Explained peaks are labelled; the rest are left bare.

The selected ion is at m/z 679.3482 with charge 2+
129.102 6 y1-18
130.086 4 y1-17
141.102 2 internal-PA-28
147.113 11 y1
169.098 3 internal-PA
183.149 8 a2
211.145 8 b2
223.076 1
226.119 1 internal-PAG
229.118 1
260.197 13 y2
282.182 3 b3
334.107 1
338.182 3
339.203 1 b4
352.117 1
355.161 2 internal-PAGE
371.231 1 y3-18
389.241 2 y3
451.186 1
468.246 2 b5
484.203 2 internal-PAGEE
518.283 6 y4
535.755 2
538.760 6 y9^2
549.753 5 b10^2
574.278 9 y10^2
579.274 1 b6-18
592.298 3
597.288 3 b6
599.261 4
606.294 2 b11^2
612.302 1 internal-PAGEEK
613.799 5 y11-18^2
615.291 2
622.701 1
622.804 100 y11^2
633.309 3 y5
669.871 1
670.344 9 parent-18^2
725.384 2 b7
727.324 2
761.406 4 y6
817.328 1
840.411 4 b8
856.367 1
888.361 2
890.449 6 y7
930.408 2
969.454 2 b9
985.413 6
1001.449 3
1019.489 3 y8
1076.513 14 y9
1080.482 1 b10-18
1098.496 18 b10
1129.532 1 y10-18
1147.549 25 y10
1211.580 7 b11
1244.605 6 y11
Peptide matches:
1. LPAGEEKDEEIK, 0.99
Chemical formula: C58H96N14O23
Theoretical neutral mass: 1356.6773 Da
Explained intensity: 89%
Protein match: Endonuclease, Uma2 family (Restriction endonuclease fold) (SAMN02745218_01088, A0A1M4XG42)
Location: 75-86
Measured neutral mass: 1356.682 Da
Stretches of unproven order: none

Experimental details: Conditions of this sample: organism: Desulfofundulus kuznetsovii; strain: TPOSR; material: cells; genotype: wild type; treatment: electron donor: lactate (control); dose: 20 mM; time: mid-exponential phase; setting: 55 °C. Digestion: trypsin. Acquisition details: instrument Orbitrap Exploris 480, fragmentation HCD.